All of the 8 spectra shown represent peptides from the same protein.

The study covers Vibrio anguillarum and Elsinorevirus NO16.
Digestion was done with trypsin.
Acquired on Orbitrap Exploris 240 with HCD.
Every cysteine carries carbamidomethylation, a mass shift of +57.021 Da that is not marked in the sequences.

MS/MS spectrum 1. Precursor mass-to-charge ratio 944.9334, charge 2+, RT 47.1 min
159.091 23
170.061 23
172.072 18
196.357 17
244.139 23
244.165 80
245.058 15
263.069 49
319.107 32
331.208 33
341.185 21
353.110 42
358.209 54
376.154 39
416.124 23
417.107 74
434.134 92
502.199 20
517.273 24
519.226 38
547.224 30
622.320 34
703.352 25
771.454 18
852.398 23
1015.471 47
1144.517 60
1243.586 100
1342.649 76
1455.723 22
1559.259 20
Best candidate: GNM(ox)DIVVEYTETYNPK
Chance of being right: 99%
Peak labels:
- y2, 244.165
- y3, 358.209
- y5, 622.320
- y8, 1015.471
- y9, 1144.517
- y10, 1243.586
- y11, 1342.649
- y12, 1455.723
- b2, 172.072
- b3, 319.107
- b4, 434.134
- b5, 547.224
- y3-NH3, 341.185
- b4-H2O, 416.124
- b4-NH3, 417.107
- a5, 519.226
- int. M(ox)D, 263.069
- int. M(ox)DI, 376.154

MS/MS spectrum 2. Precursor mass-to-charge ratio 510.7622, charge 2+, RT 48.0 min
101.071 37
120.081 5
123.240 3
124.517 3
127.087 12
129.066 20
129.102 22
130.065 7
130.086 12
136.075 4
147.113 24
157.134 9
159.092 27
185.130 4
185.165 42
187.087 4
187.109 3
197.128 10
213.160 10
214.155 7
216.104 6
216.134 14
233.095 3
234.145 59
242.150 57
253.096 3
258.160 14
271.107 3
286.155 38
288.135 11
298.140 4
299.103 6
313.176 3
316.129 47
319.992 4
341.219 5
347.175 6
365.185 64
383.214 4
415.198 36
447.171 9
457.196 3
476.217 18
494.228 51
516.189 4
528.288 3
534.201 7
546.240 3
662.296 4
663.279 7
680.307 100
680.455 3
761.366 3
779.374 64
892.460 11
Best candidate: GAIVWEMSK
Chance of being right: 99%
Peak labels:
- y1, 147.113
- y2, 234.145
- y3, 365.185
- y4, 494.228
- y5, 680.307
- y6, 779.374
- y7, 892.460
- b2, 129.066
- b3, 242.150
- b4, 341.219
- y1-H2O, 129.102
- y1-NH3, 130.086
- y2-H2O, 216.134
- y3-H2O, 347.175
- y4-H2O, 476.217
- y5-H2O, 662.296
- y5-NH3, 663.279
- y6-H2O, 761.366
- a2, 101.071
- a3, 214.155
- int. IV-CO, 185.165
- int. IV, 213.160
- int. VW-CO, 258.160
- int. VW, 286.155
- int. WE-CO, 288.135
- int. WE, 316.129
- int. VWE, 415.198
- int. WEM, 447.171
- int. WEMS, 534.201
- int. VWEM, 546.240
- imm(W), 159.092

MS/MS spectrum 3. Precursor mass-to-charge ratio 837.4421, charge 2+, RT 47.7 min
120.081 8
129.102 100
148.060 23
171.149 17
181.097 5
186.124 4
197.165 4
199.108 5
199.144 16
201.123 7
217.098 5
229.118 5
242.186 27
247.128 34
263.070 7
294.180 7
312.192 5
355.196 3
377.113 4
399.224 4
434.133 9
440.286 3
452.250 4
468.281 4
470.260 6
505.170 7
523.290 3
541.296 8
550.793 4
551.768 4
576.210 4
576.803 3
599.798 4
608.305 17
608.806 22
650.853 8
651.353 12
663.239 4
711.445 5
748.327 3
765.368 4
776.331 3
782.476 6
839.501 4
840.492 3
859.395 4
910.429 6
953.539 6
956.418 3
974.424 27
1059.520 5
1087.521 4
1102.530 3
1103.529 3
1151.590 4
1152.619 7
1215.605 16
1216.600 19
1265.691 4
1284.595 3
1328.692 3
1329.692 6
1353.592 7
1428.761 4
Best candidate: LKPTLSAAGNM(ox)DIVVE
Chance of being right: 99%
Peak labels:
- y1, 148.060
- y2, 247.128
- b2, 242.186
- b4, 440.286
- b7, 711.445
- b8, 782.476
- b9, 839.501
- b10, 953.539
- b11^2+, 550.793
- b12, 1215.605
- b12^2+, 608.305
- b13, 1328.692
- y2-H2O, 229.118
- b12-NH3^2+, 599.798
- int. PTL-H2O, 294.180
- int. PTL, 312.192
- int. NM(ox)D, 377.113
- int. PTLS, 399.224
- int. GNM(ox)D, 434.133
- int. PTLSA, 470.260
- int. PTLSAA, 541.296
- b12^2+ isotope, 608.806
- b12 isotope, 1216.600

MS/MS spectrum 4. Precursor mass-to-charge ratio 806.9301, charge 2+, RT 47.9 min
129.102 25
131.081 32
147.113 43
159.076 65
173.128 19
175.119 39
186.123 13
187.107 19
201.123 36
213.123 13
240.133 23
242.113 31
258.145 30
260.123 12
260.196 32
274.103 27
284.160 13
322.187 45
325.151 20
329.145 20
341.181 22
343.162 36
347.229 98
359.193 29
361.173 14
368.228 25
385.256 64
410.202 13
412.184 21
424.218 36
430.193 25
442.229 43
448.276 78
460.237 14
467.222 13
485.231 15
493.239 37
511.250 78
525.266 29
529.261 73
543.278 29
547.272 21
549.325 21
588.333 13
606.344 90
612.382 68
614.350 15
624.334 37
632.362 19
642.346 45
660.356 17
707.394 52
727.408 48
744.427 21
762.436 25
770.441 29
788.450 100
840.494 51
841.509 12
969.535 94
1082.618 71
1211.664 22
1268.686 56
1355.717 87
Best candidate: SAVSGEIEIDNIPLR
Chance of being right: 99%
Peak labels:
- y1, 175.119
- y3, 385.256
- y5, 612.382
- y6, 727.408
- y7, 840.494
- y8, 969.535
- y9, 1082.618
- y10, 1211.664
- y11, 1268.686
- y12, 1355.717
- b2, 159.076
- b3, 258.145
- y3-NH3, 368.228
- b3-H2O, 240.133
- a2, 131.081
- int. SGE, 274.103
- int. IDN, 343.162

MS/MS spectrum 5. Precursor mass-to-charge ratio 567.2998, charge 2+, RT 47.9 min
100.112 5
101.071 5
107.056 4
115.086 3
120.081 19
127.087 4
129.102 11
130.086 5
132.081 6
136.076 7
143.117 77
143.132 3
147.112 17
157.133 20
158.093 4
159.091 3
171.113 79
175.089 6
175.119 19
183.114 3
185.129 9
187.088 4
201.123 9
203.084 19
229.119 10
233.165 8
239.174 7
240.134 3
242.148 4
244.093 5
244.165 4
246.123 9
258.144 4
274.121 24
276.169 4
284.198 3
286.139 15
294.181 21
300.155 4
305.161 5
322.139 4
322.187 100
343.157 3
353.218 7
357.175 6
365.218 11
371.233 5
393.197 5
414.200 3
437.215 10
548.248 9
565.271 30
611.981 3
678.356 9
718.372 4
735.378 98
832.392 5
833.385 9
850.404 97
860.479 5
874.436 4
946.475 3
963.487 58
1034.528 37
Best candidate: VALDGIQDFR
Chance of being right: 99%
Peak labels:
- y1, 175.119
- y2, 322.187
- y3, 437.215
- y4, 565.271
- y5, 678.356
- y6, 735.378
- y7, 850.404
- y8, 963.487
- y9, 1034.528
- b2, 171.113
- b3, 284.198
- y1-NH3, 158.093
- y2-NH3, 305.161
- y4-NH3, 548.248
- y7-H2O, 832.392
- y7-NH3, 833.385
- a2, 143.117
- int. AL-CO, 157.133
- int. AL, 185.129
- int. LD-CO, 201.123
- int. LD, 229.119
- int. IQ, 242.148
- int. QD, 244.093
- int. LDG, 286.139
- int. ALD, 300.155
- int. IQD, 357.175
- int. DGIQ, 414.200
- imm(Q), 101.071
- imm(F), 120.081

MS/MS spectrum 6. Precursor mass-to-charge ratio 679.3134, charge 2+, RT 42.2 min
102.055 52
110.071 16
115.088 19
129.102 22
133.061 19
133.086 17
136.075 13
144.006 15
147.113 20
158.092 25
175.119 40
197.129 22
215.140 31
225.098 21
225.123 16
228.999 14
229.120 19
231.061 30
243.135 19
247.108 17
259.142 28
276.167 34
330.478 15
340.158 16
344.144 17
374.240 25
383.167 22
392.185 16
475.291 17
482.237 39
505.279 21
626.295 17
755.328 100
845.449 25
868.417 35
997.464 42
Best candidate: HSSAVSGEIEIDN
Chance of being right: 99%
Peak labels:
- y1, 133.061
- b2, 225.098
- b4, 383.167
- b5, 482.237
- b7, 626.295
- b8, 755.328
- b9, 868.417
- b10, 997.464
- y2-NH3, 231.061
- y3-NH3, 344.144
- imm(E), 102.055
- imm(H), 110.071

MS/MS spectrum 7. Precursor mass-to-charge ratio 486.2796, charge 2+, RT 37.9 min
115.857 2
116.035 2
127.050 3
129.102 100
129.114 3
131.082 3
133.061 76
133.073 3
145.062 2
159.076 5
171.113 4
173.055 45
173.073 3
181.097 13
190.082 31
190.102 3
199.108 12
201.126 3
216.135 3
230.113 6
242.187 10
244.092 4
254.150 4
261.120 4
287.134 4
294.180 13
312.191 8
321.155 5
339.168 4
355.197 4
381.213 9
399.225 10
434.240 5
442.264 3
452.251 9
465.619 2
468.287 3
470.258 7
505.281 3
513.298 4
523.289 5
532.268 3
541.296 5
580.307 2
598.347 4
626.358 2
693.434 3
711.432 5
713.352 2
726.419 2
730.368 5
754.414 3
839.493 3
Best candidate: LKPTLSAAGN
Chance of being right: 98%
Peak labels:
- y1, 133.061
- y2, 190.082
- y3, 261.120
- y6, 532.268
- y8, 730.368
- b2, 242.187
- b7, 711.432
- b9, 839.493
- y1-NH3, 116.035
- y2-NH3, 173.055
- y3-NH3, 244.092
- y8-NH3, 713.352
- b6-NH3^2+, 312.191
- b7-H2O, 693.434
- int. SA-CO, 131.082
- int. SA, 159.076
- int. PT-CO, 171.113
- int. PT-H2O, 181.097
- int. PT, 199.108
- int. SAA, 230.113
- int. SAAG, 287.134
- int. PTLS, 399.225
- int. PTLSA, 470.258
- int. PTLSAA, 541.296

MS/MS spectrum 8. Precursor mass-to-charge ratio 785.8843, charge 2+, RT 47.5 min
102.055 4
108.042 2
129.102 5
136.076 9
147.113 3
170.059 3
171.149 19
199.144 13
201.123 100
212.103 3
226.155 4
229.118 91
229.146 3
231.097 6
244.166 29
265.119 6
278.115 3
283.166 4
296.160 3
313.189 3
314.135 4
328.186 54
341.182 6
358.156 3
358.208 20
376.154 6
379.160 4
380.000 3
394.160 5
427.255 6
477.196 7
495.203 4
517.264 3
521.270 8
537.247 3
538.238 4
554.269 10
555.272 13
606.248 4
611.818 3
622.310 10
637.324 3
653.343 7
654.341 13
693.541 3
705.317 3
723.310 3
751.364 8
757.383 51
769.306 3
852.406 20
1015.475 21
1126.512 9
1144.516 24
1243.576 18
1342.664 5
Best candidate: DIVVEYTETYNPK
Chance of being right: 99%
Peak labels:
- y1, 147.113
- y2, 244.166
- y3, 358.208
- y4, 521.270
- y6, 751.364
- y7, 852.406
- y8, 1015.475
- y9, 1144.516
- y10, 1243.576
- y11, 1342.664
- b2, 229.118
- b3, 328.186
- b4, 427.255
- y1-H2O, 129.102
- y2-H2O, 226.155
- y3-NH3, 341.182
- y9-H2O, 1126.512
- a2, 201.123
- int. VV-CO, 171.149
- int. VV, 199.144
- int. NP, 212.103
- int. TE, 231.097
- int. YT, 265.119
- int. YN, 278.115
- int. TYN, 379.160
- int. EYT, 394.160
- imm(E), 102.055
- imm(Y), 136.076

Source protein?
Viral coat protein P2 N-terminal domain-containing protein (EAY07_15855, A0AAW4ARE3, Vibrio anguillarum).

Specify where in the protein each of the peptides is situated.
HSSAVSGEIEIDN (149-161), SAVSGEIEIDNIPLR (151-165), GAIVWEMSK (189-197), VALDGIQDFR (231-240), LKPTLSAAGN (241-250), LKPTLSAAGNMDIVVE (241-256), GNMDIVVEYTETYNPK (249-264), DIVVEYTETYNPK (252-264).

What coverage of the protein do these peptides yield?
Coverage 23% (60/265 residues).